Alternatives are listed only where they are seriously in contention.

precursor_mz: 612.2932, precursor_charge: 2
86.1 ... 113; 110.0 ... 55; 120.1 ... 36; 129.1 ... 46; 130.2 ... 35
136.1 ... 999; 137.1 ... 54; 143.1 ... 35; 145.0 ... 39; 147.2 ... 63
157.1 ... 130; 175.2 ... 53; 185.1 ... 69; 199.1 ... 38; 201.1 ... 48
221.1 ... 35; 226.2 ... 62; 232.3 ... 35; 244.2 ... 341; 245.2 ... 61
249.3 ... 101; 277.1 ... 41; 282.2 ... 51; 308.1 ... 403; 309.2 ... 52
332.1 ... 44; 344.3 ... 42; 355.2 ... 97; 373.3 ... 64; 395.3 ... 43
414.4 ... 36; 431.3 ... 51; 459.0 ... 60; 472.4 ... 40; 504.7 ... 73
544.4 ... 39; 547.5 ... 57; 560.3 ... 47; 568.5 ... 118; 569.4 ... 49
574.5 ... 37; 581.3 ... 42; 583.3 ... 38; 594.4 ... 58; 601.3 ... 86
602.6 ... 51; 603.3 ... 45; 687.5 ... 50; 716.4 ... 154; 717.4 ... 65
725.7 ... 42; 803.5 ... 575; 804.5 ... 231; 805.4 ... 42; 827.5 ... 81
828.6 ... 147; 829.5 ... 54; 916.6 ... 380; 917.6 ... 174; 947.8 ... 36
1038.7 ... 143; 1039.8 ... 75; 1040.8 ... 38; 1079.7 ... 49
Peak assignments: immonium L/I = 86.1; y1-H2O = 129.1; immonium Y = 136.1; b2 = 145.0; y1 = 147.2; y2-H2O = 226.2; y2 = 244.2; b3 = 308.1; y3-H2O = 355.2; y3 = 373.3; y4 = 472.4; y5-H2O = 583.3; y5 = 601.3; y6 = 716.4; y6 13C = 717.4; y7 = 803.5; y7 13C = 804.5; y8 = 916.6; y8 13C = 917.6
Possible sequences: {"SGYLSDEVEPK": "99%"}
Mods: none
Molecular formula: C53H82N12O21
Mass error: +0.1 ppm
Matched intensity: 61%
Bonds covered: 9 of 10
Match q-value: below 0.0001
From protein: Ribosome-binding factor A (TGME49_298040, S8F8G9)
Position in protein: 315-325
Species: Toxoplasma gondii

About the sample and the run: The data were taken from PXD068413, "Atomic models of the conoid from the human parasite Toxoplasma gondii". The analysed material came from Toxoplasma gondii. Proteins were cut into peptides with trypsin. Acquisition instrument: Orbitrap Eclipse. Fragment masses are of low resolution, good to about 0.5 m/z.